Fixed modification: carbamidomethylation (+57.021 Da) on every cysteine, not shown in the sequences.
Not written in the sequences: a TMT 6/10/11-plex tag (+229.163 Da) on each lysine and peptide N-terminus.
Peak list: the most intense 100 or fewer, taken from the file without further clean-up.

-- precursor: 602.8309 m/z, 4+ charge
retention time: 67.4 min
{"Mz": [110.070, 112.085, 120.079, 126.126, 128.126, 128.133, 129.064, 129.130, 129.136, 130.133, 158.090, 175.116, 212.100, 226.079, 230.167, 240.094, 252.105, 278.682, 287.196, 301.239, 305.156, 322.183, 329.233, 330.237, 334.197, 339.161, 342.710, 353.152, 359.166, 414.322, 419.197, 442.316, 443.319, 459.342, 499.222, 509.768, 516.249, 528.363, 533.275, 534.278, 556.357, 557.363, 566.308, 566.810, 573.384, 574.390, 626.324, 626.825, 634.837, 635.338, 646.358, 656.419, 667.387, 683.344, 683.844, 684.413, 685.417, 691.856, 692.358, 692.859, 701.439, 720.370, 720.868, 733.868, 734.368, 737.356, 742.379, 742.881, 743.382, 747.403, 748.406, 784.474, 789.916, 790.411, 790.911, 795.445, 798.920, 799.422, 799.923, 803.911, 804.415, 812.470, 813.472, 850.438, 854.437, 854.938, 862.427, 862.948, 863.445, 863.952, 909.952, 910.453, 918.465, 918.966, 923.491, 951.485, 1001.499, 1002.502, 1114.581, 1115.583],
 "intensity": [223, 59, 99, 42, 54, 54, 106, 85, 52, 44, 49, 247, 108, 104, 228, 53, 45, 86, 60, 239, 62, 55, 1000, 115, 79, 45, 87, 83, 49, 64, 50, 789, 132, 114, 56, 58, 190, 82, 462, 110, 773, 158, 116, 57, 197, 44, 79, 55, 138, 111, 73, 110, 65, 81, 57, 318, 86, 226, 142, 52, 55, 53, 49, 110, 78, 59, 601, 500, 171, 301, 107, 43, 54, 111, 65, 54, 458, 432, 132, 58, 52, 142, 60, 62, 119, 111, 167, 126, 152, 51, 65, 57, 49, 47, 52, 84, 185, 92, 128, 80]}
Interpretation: VLNQQLTNHIRDTLPNFR, very strong
Mods: only the fixed ones; Chemical formula: C103[13C]4H175N32[15N]O30; Calculated monoisotopic mass: 2407.3287 Da; Share of listed intensity explained: 88%; Bond coverage: 16 of 17; Protein match: Dynamin-3 (Dnm3, Q8BZ98); Protein positions: 280-297; Species: Mus musculus
Peaks accounted for: 110.070 = imm. H, 112.085 = imm. R-17, 120.079 = imm. F, 126.126 = reporter, 128.126 = reporter, 128.133 = reporter, 129.130 = reporter, 129.136 = reporter, 130.133 = reporter, 158.090 = y1-17, 175.116 = y1, 212.100 = internal PN, 230.167 = tag ion, 252.105 = internal NH, 301.239 = a1, 305.156 = y2-17, 322.183 = y2, 329.233 = b1, 330.237 = b1 isotope, 353.152 = internal TNH, 359.166 = internal PNF, 414.322 = a2, 419.197 = y3-17, 442.316 = b2, 443.319 = b2 isotope, 509.768 = y8^2+, 516.249 = y4-17, 528.363 = a3, 533.275 = y4, 534.278 = y4 isotope, 556.357 = b3, 557.363 = b3 isotope, 566.308 = y9^2+, 566.810 = y9^2+ isotope, 626.324 = y10-17^2+, 626.825 = y10-17^2+ isotope, 634.837 = y10^2+, 635.338 = y10^2+ isotope, 646.358 = y5, 656.419 = a4, 667.387 = b4-17, 683.344 = y11-17^2+, 683.844 = y11-17^2+ isotope, 684.413 = b4, 685.417 = b4 isotope, 691.856 = y11^2+, 692.358 = y11^2+ isotope, 692.859 = y11^2+ 2nd isotope, 733.868 = y12-17^2+, 734.368 = y12-17^2+ isotope, 742.379 = y12^2+, 742.881 = y12^2+ isotope, 743.382 = y12^2+ 2nd isotope, 747.403 = y6, 748.406 = y6 isotope, 784.474 = a5, 789.916 = y13-18^2+, 790.411 = y13-17^2+, 790.911 = y13-17^2+ isotope, 795.445 = b5-17, 798.920 = y13^2+, 799.422 = y13^2+ isotope, 799.923 = y13^2+ 2nd isotope, 812.470 = b5, 813.472 = b5 isotope, 854.437 = y14-17^2+, 854.938 = y14-17^2+ isotope, 862.427 = y7, 862.948 = y14^2+, 863.445 = y14^2+ isotope, 863.952 = y14^2+ 2nd isotope, 918.465 = y15-17^2+, 918.966 = y15-17^2+ isotope, 1001.499 = y8-17, 1002.502 = y8-17 isotope, 1114.581 = y9-17, 1115.583 = y9-17 isotope

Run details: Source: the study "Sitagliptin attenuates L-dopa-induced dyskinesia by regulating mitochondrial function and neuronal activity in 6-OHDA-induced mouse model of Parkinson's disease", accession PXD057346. The sample under study is from Mus musculus. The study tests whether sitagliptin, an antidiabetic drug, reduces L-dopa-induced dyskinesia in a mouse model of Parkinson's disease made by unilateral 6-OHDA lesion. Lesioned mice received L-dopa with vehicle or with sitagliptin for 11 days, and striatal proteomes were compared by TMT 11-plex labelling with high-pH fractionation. Protease for the digest: trypsin. Which instrument and fragmentation? Orbitrap Exploris 240 and HCD.